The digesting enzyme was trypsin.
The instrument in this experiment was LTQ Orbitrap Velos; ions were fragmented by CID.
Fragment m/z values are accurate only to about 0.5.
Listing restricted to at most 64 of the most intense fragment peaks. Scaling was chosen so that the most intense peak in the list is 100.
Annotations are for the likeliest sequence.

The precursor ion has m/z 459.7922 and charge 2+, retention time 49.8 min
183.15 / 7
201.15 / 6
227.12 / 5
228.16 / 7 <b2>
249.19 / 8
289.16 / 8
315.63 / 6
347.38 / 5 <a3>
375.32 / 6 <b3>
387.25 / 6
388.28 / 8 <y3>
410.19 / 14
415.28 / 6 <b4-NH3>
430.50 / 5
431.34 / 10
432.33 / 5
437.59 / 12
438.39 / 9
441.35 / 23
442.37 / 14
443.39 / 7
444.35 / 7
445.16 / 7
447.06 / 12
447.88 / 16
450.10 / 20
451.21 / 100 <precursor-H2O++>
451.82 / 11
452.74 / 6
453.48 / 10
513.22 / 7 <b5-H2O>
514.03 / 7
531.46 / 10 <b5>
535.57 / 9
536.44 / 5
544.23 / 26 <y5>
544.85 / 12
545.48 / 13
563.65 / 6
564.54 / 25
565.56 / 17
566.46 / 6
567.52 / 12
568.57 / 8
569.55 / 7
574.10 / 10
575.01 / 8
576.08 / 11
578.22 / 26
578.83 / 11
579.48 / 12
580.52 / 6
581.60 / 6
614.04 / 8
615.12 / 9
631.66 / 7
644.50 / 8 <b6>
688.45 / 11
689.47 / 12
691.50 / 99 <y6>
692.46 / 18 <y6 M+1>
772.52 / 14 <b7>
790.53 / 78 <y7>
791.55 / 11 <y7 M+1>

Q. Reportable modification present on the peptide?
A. None to report.

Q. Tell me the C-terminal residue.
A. K, that is, lysine.

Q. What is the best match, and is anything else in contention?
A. {"KVFGVLQK": "99%"}